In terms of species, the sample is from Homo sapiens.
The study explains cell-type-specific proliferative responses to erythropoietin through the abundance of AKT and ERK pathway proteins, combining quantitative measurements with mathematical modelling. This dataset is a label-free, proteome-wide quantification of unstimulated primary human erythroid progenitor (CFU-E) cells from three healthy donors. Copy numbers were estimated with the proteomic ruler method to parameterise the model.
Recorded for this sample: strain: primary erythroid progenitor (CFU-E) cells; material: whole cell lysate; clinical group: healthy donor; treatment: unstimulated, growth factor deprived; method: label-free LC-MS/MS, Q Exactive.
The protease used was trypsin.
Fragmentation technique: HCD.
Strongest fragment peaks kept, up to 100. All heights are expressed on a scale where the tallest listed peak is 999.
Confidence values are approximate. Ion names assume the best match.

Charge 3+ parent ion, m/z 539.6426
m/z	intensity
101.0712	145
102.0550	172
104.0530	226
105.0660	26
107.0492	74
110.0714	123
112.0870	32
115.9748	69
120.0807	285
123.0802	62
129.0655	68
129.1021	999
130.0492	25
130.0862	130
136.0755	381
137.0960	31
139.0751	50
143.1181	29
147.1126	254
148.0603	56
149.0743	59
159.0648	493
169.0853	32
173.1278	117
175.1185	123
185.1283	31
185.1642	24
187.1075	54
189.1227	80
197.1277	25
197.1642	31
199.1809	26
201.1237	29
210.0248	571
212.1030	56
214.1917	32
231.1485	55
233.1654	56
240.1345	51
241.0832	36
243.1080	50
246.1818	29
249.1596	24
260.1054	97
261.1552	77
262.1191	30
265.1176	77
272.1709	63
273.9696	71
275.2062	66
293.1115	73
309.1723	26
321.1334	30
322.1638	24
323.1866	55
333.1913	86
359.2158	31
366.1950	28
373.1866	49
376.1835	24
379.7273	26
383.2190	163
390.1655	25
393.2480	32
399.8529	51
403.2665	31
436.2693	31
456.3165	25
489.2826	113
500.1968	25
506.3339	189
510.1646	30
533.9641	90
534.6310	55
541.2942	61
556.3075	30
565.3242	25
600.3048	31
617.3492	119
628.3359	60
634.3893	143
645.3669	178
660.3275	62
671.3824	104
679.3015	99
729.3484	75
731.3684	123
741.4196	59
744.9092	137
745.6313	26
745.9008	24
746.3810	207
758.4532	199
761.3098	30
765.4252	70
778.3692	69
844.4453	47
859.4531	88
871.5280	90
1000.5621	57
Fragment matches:
- 147.1126: y1
- 275.2062: y2
- 403.2665: y3
- 645.3669: y5
- 323.1866: y5(2+)
- 758.4532: y6
- 379.7273: y6(2+)
- 871.5280: y7
- 436.2693: y7(2+)
- 1000.5621: y8
- 671.3824: y12(2+)
- 744.9092: y13(2+)
- 333.1913: b3
- 489.2826: b5
- 617.3492: b6
- 309.1723: b6(2+)
- 746.3810: b7
- 859.4531: b8
- 129.1021: y1-H2O
- 130.0862: y1-NH3
- 628.3359: y5-NH3
- 741.4196: y6-NH3
- 556.3075: y9-NH3(2+)
- 373.1866: b4-NH3
- 600.3048: b6-NH3
- 729.3484: b7-NH3
- 533.9641: precursor-NH3(3+)
- 262.1191: internal FGG
- 101.0712: Imm-Q
- 102.0550: Imm-E
- 120.0807: Imm-F
Best match: KFGGVQELLNQQKK
Assignment confidence: high
Modifications: none | Error: +0.9 ppm | Backbone bonds with an ion: 11 of 13 | From protein: ADP-ribose glycohydrolase OARD1 (OARD1, Q9Y530) | Taxon: Homo sapiens | Residues whose order the peaks leave open: G4-V5, N10-Q11